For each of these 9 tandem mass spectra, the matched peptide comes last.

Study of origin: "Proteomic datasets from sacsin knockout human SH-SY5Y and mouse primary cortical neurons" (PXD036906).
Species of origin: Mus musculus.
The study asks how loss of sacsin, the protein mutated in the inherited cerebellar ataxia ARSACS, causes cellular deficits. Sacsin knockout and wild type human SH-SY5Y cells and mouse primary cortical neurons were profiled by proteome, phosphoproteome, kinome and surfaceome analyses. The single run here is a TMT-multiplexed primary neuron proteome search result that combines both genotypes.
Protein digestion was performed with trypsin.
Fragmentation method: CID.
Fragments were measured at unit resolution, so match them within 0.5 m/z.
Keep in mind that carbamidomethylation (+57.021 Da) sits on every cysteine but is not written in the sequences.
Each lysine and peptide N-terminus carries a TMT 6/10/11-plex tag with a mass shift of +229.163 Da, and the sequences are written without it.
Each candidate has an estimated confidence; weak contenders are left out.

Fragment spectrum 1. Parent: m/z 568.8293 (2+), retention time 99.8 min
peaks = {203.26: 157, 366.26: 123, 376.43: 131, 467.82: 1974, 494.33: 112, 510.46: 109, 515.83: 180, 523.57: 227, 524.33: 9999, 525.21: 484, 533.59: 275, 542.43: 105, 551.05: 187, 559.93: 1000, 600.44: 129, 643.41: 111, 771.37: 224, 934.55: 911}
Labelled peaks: 203.26 is y2; 366.26 is y3; 643.41 is b4; 771.37 is b5; 934.55 is b6; 559.93 is precursor-H2O^2+
Rank 1: TALQQYLA
Conf.: 90%
Other contenders: none
Formula: C49[13C]4H86N11[15N]O15
Share of listed intensity explained: 15%

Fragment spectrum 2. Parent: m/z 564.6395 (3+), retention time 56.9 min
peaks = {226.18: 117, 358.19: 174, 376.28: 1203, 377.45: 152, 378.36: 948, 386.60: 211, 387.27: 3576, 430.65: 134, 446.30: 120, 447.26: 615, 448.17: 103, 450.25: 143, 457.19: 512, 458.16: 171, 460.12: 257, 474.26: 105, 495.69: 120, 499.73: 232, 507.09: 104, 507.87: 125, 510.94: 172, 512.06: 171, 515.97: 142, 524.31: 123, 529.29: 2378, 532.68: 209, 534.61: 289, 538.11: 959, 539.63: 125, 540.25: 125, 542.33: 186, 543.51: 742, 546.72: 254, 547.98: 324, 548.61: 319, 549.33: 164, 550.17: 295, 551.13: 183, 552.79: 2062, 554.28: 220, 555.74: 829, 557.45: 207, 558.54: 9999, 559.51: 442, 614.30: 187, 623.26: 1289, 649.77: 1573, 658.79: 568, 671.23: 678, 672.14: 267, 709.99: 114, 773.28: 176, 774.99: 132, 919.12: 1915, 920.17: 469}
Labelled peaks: 376.28 is y1; 447.26 is y2; 387.27 is y5^2+; 529.29 is b3; 919.12 is b7; 460.12 is b7^2+; 623.26 is b10^2+; 658.79 is b11^2+; 499.73 is b8-H2O^2+; 649.77 is b11-H2O^2+; 558.54 is precursor-H2O^3+; 377.45 is y1 isotope; 448.17 is y2 isotope; 920.17 is b7 isotope
Rank 1: AVEDMGSPQTAK
Conf.: 99%
Other contenders: none
Formula: C66[13C]8H124N16[15N]2O24S
Share of listed intensity explained: 65%

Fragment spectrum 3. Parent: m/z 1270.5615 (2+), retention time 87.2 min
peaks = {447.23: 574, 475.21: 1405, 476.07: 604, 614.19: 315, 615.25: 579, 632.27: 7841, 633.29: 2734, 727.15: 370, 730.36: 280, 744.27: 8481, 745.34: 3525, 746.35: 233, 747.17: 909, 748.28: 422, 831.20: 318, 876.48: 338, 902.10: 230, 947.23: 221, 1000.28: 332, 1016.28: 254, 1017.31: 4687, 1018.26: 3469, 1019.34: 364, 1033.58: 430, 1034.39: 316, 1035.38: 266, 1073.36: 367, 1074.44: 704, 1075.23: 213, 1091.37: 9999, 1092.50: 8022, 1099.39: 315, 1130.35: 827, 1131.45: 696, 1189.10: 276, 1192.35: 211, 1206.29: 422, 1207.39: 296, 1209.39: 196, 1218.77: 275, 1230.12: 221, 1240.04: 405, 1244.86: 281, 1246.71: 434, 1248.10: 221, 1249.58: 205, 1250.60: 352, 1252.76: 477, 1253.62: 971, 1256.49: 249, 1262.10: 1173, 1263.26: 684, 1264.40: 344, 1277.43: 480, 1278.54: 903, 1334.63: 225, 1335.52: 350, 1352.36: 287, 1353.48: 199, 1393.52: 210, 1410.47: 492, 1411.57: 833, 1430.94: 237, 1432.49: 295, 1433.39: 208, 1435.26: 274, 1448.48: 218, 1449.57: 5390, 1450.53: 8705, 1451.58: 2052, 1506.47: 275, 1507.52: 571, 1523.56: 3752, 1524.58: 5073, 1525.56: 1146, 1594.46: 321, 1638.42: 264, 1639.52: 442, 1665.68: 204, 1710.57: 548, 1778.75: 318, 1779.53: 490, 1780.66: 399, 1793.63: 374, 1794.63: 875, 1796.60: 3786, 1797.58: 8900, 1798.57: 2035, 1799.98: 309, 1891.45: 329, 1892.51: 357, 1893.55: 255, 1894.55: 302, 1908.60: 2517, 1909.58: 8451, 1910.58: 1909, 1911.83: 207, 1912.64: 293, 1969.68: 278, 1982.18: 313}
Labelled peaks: 747.17 is y8; 947.23 is y10; 1034.39 is y11; 1091.37 is y12; 1410.47 is y15; 1523.56 is y16; 1796.60 is y19; 475.21 is b2; 744.27 is b5; 831.20 is b6; 1017.31 is b8; 1130.35 is b9; 1277.43 is b10; 1334.63 is b11; 1449.57 is b12; 1793.63 is b16; 1908.60 is b17; 614.19 is y7-H2O; 615.25 is y7-NH3; 1016.28 is y11-H2O; 1073.36 is y12-H2O; 1074.44 is y12-NH3; 1393.52 is y15-NH3; 1778.75 is y19-H2O; 727.15 is b5-NH3; 1000.28 is b8-NH3; 1432.49 is b12-NH3; 447.23 is a2; 1249.58 is a10; 632.27 is y7 or y14^2+; 476.07 is b2 isotope; 745.34 is b5 isotope; 748.28 is y8 isotope; 1018.26 is b8 isotope; 1092.50 is y12 isotope; 1131.45 is b9 isotope; 1433.39 is b12-NH3 isotope
Rank 1: NMPGDSADLFGDGSAEDGSAANGR
Conf.: 99%
Other contenders: none
Formula: C99[13C]4H159N30[15N]O42S
Share of listed intensity explained: 54%

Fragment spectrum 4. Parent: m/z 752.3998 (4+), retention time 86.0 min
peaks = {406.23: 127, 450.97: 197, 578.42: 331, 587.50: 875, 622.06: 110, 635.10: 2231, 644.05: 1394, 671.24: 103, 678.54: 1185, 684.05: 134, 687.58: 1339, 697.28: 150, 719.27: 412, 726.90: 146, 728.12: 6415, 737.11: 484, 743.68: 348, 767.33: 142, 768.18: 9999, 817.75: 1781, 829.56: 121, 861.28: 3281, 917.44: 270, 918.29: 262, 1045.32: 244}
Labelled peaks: 719.27 is y11^2+; 768.18 is y12^2+; 817.75 is y13^2+; 861.28 is y14^2+; 917.44 is y15^2+; 587.50 is b11^2+; 644.05 is b12^2+; 687.58 is b13^2+; 737.11 is b14^2+; 1045.32 is y18-H2O^2+; 728.12 is b14-H2O^2+; 635.10 is y9^2+ or b12-H2O^2+
Rank 1: GDTPASAAGDTLSVPAPAVQHEDTIK
Conf.: 90%
Other contenders: none
Formula: C124[13C]8H214N32[15N]2O45
Share of listed intensity explained: 90%

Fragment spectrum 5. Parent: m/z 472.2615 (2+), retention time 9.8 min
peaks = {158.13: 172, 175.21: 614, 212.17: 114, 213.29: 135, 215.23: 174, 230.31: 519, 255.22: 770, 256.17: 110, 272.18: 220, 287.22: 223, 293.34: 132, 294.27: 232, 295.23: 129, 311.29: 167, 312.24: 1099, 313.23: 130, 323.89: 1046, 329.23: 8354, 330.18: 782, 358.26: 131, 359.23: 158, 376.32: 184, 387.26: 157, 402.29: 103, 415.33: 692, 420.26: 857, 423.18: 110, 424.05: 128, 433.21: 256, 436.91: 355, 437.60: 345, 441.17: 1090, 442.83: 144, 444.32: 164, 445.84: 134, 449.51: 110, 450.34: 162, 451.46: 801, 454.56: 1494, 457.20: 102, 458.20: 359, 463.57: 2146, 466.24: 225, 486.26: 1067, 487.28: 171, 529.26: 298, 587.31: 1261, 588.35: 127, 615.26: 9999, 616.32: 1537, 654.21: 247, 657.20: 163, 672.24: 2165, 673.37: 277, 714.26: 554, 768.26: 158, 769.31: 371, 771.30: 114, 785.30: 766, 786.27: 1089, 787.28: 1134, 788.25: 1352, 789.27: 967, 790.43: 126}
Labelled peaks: 175.21 is y1; 272.18 is y2; 329.23 is y3; 529.26 is y5; 287.22 is b1; 415.33 is b2; 486.26 is b3; 615.26 is b4; 672.24 is b5; 769.31 is b6; 255.22 is y2-NH3; 312.24 is y3-NH3; 441.17 is y4-NH3; 654.21 is b5-H2O; 587.31 is a4; 463.57 is precursor-H2O^2+; 487.28 is b3 isotope; 616.32 is b4 isotope; 673.37 is b5 isotope
Rank 1: GQAEGPR
Conf.: 99%
Other contenders: none
Formula: C36[13C]4H67N12[15N]O13
Share of listed intensity explained: 66%

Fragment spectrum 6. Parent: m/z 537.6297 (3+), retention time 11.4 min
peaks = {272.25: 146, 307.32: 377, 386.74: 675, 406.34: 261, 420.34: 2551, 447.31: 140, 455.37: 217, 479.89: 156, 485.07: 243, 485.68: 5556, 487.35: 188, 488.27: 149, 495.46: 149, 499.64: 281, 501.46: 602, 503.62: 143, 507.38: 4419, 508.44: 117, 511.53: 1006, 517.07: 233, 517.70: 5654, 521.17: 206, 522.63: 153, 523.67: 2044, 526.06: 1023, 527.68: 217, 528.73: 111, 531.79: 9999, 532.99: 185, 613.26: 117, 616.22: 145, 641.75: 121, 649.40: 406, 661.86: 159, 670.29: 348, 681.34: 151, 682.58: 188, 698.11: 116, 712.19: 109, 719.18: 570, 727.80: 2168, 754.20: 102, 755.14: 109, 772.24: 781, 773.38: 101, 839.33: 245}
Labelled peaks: 772.24 is y6; 386.74 is y6^2+; 499.64 is y8^2+; 307.32 is b3^2+; 839.33 is b5; 420.34 is b5^2+; 670.29 is b9^2+; 719.18 is b10^2+; 531.79 is precursor-H2O^3+; 773.38 is y6 isotope
Rank 1: VQRPEPSCRPR
Conf.: 95%
Other contenders: none
Formula: C64[13C]4H116N23[15N]O19S
Share of listed intensity explained: 37%

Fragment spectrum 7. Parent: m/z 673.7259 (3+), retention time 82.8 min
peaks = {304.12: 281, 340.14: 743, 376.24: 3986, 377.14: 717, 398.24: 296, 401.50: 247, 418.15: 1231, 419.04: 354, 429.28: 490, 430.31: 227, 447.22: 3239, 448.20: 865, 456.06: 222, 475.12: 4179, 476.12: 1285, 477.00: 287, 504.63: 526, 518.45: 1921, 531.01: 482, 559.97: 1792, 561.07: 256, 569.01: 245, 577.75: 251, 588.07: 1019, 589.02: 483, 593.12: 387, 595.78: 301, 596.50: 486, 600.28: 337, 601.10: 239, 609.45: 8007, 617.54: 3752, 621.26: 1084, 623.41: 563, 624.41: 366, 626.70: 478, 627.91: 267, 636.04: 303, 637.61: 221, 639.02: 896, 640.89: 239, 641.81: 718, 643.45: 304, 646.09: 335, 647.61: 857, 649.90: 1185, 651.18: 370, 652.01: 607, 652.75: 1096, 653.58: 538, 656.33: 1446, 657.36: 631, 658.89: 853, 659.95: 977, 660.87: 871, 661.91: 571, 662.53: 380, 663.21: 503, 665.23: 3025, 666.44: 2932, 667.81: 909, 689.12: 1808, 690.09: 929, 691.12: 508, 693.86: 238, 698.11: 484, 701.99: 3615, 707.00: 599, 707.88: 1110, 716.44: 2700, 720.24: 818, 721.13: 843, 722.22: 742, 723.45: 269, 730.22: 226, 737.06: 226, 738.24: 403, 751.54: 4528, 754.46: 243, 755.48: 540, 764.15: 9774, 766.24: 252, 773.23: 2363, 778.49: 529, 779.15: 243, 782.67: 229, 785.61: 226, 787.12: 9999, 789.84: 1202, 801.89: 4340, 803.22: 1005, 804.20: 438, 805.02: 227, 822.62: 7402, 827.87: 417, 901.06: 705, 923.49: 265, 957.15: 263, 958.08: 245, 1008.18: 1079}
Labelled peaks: 376.24 is y1; 447.22 is y2; 518.45 is y3; 617.54 is y4; 716.44 is y5; 475.12 is b7^2+; 652.75 is b10^2+; 701.99 is b11^2+; 751.54 is b12^2+; 787.12 is b13^2+; 822.62 is b14^2+; 667.81 is precursor-H2O^3+; 377.14 is y1 isotope; 448.20 is y2 isotope
Rank 1: AGQNSFNLELVVAAK
Conf.: 99%
Other contenders: none
Formula: C85[13C]8H153N21[15N]2O26
Share of listed intensity explained: 39%

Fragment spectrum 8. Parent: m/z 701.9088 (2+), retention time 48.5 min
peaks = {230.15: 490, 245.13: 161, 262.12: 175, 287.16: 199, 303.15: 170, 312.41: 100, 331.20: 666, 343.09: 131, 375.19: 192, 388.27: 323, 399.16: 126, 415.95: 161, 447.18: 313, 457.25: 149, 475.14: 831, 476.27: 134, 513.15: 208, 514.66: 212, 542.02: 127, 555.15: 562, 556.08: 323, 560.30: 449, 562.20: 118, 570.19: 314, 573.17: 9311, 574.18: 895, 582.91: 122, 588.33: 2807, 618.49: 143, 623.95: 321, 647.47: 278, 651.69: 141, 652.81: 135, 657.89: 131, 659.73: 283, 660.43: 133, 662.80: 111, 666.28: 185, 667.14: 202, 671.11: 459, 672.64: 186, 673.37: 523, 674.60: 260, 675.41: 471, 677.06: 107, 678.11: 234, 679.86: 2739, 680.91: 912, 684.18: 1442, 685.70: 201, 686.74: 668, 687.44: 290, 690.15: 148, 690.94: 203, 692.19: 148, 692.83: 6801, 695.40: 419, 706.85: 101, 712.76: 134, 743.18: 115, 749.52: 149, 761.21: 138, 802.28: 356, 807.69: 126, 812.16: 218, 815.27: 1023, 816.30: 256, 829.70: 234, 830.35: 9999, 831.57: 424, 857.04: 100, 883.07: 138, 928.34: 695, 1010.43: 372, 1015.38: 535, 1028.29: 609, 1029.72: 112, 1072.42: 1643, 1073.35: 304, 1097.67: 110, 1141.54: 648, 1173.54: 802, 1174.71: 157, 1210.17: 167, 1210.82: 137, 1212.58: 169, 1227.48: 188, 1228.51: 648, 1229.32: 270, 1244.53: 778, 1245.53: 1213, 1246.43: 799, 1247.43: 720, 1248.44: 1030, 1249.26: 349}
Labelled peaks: 573.17 is y5; 815.27 is y7; 928.34 is y8; 1015.38 is y9; 1072.42 is y10; 331.20 is b1; 475.14 is b3; 588.33 is b4; 830.35 is b6; 1028.29 is b8; 1141.54 is b9; 1228.51 is b10; 555.15 is y5-H2O; 684.18 is y6-H2O; 570.19 is b4-H2O; 1010.43 is b8-H2O; 447.18 is a3; 560.30 is a4; 673.37 is a5; 802.28 is a6; 692.83 is precursor-H2O^2+; 574.18 is y5 isotope; 816.30 is y7 isotope; 1073.35 is y10 isotope; 1229.32 is b10 isotope
Rank 1: TGSLIEPTISR
Conf.: 99%
Other contenders: none
Formula: C58[13C]4H108N15[15N]O20
Share of listed intensity explained: 66%

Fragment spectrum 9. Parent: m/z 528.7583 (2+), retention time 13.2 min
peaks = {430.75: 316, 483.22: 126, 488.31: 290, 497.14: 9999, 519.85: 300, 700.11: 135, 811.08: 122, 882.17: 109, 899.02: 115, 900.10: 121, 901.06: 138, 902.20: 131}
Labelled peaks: 519.85 is precursor-H2O^2+
Rank 1: GYNSCAR
Conf.: 90%
Other contenders: none
Formula: C40[13C]4H70N13[15N]O14S
Share of listed intensity explained: 3%